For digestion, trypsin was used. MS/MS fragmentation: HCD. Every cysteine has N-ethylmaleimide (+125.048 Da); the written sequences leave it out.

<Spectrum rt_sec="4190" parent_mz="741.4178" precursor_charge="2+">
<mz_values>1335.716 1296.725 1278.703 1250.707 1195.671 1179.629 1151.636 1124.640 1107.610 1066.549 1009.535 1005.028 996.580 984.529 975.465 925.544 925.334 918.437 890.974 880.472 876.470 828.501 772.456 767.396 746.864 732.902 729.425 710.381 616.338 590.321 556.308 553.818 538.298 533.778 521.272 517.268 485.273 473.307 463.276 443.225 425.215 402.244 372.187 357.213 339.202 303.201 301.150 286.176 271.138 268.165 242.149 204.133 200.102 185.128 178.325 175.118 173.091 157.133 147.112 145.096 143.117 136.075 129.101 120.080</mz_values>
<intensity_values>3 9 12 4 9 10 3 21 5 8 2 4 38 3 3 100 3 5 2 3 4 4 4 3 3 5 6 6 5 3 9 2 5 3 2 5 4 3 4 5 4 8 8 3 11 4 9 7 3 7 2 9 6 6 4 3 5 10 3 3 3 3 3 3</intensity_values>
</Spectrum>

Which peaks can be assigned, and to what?
147.112 y1+ +K
204.133 y2+ +G
303.201 y3+ +V
473.307 y5+ +GL
772.456 y8+ +GLE
984.529 y10+ +PD
710.381 b6+
767.396 b7+ +G
880.472 b8+ +L
1009.535 b9+ +E
1066.549 b10+ +G
533.778 b10++
1179.629 b11+ +L
590.321 b11++
1278.703 b12+ +V
1335.716 b13+ +G
129.101 y1-H2O+
286.176 y3-NH3+
1151.636 a11+
1250.707 a12+
732.902 precursor-NH3++

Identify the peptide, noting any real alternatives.
RVELPDGLEGLVGK
Confidence: confident

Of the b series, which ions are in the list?
b6, b7, b8, b9, b10, b11, b12 and b13.

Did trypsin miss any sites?
1: after R1.